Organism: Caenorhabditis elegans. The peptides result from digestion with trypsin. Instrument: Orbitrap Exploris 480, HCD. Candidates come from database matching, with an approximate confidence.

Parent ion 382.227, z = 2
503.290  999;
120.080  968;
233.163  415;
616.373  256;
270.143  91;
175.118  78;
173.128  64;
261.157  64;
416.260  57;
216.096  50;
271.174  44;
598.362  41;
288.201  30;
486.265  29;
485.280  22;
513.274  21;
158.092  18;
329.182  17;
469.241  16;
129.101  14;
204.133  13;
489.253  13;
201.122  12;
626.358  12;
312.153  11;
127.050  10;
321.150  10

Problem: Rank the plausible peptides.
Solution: FLKNGGK
Conf.: 0.95
Also possible: none found

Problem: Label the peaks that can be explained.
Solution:
ion	m/z
b4	503.29
imm F	120.08
a2	233.16
y6	616.37
b2	261.16
b4-17	486.27
b4-18	485.28
y1-18	129.10
y2	204.13

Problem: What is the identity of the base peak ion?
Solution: At m/z 503.290: b4, corresponding to the first 4 residues (FLKN), charge 1+.